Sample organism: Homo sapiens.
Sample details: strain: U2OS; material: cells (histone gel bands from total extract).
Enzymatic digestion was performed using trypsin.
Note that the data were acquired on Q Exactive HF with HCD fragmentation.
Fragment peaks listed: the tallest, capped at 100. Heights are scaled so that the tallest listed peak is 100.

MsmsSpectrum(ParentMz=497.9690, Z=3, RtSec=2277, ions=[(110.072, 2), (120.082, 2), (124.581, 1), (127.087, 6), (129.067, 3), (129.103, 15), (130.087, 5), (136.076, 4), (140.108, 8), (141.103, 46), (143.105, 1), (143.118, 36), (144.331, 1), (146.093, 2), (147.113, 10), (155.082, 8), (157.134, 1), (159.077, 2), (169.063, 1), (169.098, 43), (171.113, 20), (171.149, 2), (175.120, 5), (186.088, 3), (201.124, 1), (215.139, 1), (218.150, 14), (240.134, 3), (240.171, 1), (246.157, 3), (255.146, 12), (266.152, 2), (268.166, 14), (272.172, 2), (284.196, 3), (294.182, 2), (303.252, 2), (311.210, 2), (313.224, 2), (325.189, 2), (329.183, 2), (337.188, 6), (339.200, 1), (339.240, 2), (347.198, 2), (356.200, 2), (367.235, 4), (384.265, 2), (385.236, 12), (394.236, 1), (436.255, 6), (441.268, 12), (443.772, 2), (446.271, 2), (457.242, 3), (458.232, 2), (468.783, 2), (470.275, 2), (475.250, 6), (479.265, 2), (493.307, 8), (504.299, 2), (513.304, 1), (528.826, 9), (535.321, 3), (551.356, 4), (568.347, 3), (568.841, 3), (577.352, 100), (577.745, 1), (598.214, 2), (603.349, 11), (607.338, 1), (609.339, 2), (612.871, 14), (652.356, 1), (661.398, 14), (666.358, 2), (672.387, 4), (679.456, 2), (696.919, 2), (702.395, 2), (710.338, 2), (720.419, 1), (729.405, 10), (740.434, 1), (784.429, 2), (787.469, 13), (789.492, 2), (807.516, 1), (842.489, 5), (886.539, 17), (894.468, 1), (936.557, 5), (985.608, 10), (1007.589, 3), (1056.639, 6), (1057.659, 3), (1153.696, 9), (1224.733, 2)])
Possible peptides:
#1 VAPAPAVVK(prop)KQEAK (prob. 90%)
Chemical formula: C68H118N18O19
Explained intensity: 77%
Protein: Large ribosomal subunit protein eL8 (RPL7A, P62424)
Protein positions: 12-25
Organism: Homo sapiens
Observed mass: 1490.885 Da
Residues whose order the peaks leave open: Q11-E12
Annotation:
ion	m/z
y1-H2O	129.10
y1-NH3	130.09
int(AP-CO)	141.10
a2	143.12
y1	147.11
int(AP)	169.10
b2	171.11
y2-NH3	201.12
y2	218.15
int(APA)	240.13
a3	240.17
int(PAP)	266.15
b3	268.17
int(VK(prop))	284.20
a4	311.21
int(K(prop)K)	313.22
y3-H2O	329.18
int(APAP)	337.19
b4	339.20
int(PAVV)	367.24
y6-H2O^2	385.24
y6^2	394.24
b5	436.26
y12^3	441.27
y7^2	443.77
y4-H2O	457.24
y4	475.25
y8^2	493.31
y9^2	528.83
int(PAVVK(prop))	551.36
y10-H2O^2	568.35
y10-NH3^2	568.84
y10^2	577.35
y5	603.35
y11^2	612.87
y12^2	661.40
int(PAVVK(prop)K)	679.46
y13^2	696.92
y6	787.47
y7	886.54
y8	985.61
y9	1056.64
y10	1153.70
y11	1224.73